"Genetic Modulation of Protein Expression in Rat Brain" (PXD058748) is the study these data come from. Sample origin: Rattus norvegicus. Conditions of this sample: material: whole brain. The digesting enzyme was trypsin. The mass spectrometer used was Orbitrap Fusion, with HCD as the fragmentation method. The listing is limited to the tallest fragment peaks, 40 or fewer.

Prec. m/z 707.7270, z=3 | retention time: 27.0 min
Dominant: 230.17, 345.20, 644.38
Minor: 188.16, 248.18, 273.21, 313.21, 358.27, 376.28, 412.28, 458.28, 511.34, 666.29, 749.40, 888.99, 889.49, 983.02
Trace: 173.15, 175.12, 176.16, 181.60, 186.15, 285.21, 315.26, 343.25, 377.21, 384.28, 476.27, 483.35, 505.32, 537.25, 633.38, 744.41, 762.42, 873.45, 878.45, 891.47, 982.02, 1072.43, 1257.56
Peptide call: [+229.1629]-DLQSAEK[+229.1629]EEQEK[+229.1629]
Est. probability: 99%
Mods: a TMT 6/10/11-plex tag on the N-terminus, a TMT 6/10/11-plex tag on K7 and a TMT 6/10/11-plex tag on K12
Molecular formula: C82[13C]12H156N19[15N]3O32
Monoisotopic mass: 2120.1570 Da
Share of listed intensity explained: 44%
Bond coverage: 9 of 11
Species: Rattus norvegicus
Order not shown by the fragments: Q3-A5
Interpreted peaks: {"intact tag": 230.17, "b1": 345.20, "y1-18": 358.27, "y1": 376.28, "b2": 458.28, "y2": 505.32, "y3": 633.38, "b5": 744.41, "y4": 762.42, "b6": 873.45, "y11(2+)": 888.99, "y11(2+) 13C": 889.49, "y5": 891.47}